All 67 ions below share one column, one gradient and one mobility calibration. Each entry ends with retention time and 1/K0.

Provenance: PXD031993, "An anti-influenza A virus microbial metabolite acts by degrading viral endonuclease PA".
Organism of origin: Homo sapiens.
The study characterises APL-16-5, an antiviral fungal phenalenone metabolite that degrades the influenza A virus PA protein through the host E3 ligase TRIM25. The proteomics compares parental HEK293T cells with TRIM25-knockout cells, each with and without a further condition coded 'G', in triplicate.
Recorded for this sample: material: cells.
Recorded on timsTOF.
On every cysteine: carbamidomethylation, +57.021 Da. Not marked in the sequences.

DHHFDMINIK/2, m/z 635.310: 33.2 min, 1/K0 0.955
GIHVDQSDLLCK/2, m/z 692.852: 31.7 min, 1/K0 1.015
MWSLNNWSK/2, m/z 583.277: 53.4 min, 1/K0 0.910
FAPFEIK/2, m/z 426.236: 47.7 min, 1/K0 0.812
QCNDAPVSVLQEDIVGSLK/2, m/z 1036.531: 76.8 min, 1/K0 1.210
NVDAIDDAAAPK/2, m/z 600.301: 20.9 min, 1/K0 0.906
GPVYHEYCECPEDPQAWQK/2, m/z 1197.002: 32.4 min, 1/K0 1.252
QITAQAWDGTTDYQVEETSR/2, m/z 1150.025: 43.0 min, 1/K0 1.238
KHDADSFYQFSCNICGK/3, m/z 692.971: 36.9 min, 1/K0 0.875
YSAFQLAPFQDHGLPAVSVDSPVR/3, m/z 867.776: 72.4 min, 1/K0 0.993
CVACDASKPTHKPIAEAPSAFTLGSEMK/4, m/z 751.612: 36.7 min, 1/K0 0.974
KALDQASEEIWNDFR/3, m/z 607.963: 57.1 min, 1/K0 0.850
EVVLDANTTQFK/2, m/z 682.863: 37.3 min, 1/K0 0.987
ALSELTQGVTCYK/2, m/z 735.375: 40.3 min, 1/K0 1.022
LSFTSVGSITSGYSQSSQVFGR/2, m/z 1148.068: 66.5 min, 1/K0 1.269
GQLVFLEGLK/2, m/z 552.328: 64.9 min, 1/K0 0.900
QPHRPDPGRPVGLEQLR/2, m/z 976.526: 20.0 min, 1/K0 1.142
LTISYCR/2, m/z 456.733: 25.4 min, 1/K0 0.812
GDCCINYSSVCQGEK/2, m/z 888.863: 23.7 min, 1/K0 1.078
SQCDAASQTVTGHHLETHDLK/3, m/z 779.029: 14.9 min, 1/K0 1.014
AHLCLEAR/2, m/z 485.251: 13.8 min, 1/K0 0.857
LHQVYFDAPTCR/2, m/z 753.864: 29.2 min, 1/K0 1.031
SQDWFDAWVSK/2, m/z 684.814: 70.5 min, 1/K0 0.957
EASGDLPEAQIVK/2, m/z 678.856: 33.7 min, 1/K0 0.994
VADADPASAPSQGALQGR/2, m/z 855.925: 21.1 min, 1/K0 1.079
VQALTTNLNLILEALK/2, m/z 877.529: 88.6 min, 1/K0 1.151
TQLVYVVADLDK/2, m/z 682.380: 60.8 min, 1/K0 1.000
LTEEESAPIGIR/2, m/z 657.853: 32.6 min, 1/K0 0.952
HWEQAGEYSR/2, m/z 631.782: 10.3 min, 1/K0 0.948
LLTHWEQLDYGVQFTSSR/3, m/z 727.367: 60.4 min, 1/K0 0.895
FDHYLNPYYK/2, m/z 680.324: 32.7 min, 1/K0 1.028
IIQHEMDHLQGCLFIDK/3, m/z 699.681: 44.8 min, 1/K0 0.926
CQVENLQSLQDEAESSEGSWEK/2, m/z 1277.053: 53.8 min, 1/K0 1.292
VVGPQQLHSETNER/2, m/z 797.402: 13.5 min, 1/K0 1.053
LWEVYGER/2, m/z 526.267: 39.7 min, 1/K0 0.875
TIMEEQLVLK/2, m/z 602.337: 47.4 min, 1/K0 0.916
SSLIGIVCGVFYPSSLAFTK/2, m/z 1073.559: 88.1 min, 1/K0 1.249
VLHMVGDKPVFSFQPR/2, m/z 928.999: 46.8 min, 1/K0 1.175
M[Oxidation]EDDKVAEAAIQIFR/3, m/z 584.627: 60.1 min, 1/K0 0.882
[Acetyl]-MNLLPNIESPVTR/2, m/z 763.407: 83.3 min, 1/K0 1.013
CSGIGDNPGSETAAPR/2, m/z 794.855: 14.8 min, 1/K0 1.047
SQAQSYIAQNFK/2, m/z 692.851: 31.8 min, 1/K0 0.999
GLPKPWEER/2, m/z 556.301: 27.9 min, 1/K0 0.940
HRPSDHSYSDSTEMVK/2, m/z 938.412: 7.7 min, 1/K0 1.122
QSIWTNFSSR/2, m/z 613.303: 44.7 min, 1/K0 0.927
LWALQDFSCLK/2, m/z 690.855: 73.8 min, 1/K0 0.996
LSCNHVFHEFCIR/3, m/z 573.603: 35.1 min, 1/K0 0.885
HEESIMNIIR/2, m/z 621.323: 42.3 min, 1/K0 0.942
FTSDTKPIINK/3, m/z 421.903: 15.6 min, 1/K0 0.776
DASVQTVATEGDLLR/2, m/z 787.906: 48.4 min, 1/K0 1.047
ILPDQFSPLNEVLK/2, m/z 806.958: 76.0 min, 1/K0 1.064
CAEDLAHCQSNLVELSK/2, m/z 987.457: 35.6 min, 1/K0 1.195
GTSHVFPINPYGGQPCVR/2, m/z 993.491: 42.7 min, 1/K0 1.180
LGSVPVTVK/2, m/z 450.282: 26.9 min, 1/K0 0.795
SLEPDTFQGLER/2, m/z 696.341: 44.1 min, 1/K0 0.982
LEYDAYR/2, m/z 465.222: 19.3 min, 1/K0 0.833
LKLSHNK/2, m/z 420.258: 1.9 min, 1/K0 0.797
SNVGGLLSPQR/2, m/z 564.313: 30.0 min, 1/K0 0.903
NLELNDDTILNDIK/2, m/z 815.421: 65.5 min, 1/K0 1.087
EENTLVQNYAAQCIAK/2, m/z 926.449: 43.1 min, 1/K0 1.140
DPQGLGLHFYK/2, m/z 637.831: 42.6 min, 1/K0 0.972
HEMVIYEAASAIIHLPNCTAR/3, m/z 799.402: 72.4 min, 1/K0 0.996
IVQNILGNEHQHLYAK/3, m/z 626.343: 28.6 min, 1/K0 0.880
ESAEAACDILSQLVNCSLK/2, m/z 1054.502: 83.0 min, 1/K0 1.208
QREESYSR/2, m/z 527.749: 6.5 min, 1/K0 0.870
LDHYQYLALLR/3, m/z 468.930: 54.3 min, 1/K0 0.817
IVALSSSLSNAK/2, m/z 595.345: 32.7 min, 1/K0 0.946